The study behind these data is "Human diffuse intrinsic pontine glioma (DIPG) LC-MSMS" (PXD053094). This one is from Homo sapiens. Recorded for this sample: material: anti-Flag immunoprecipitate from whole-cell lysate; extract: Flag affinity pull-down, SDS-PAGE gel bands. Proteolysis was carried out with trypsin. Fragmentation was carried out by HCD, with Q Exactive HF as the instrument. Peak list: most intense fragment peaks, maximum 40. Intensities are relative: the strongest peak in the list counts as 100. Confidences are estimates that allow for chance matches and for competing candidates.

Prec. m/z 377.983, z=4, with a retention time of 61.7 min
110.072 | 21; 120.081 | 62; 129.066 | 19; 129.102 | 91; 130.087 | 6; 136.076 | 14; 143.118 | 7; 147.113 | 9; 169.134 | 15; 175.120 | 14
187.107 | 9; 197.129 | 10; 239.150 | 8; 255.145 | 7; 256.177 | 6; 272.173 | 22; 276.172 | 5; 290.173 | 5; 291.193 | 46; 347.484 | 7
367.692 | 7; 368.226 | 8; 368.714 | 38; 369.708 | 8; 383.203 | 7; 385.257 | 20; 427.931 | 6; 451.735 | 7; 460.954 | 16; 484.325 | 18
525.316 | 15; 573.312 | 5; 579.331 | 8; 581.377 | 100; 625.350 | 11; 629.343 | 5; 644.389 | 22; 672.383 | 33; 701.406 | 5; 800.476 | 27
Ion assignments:
imm(F)	120.081
b2	129.066
PV-CO internal	169.134
y1	175.120
PV internal	197.129
y2-NH3	255.145
VR internal	256.177
y2	272.173
FK internal	276.172
y5 2+	291.193
y3-NH3	368.226
y3	385.257
y11 3+	427.931
y12 3+	460.954
y4	484.325
y5	581.377
What it could be: {"GAVRPTAFKPVLPR": "99%"}
Modifications: none; Chemical formula: C70H117N21O16; Theoretical neutral mass: 1507.8987 Da; Backbone bonds with an ion: 7 of 13; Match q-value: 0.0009; Protein's organism: Homo sapiens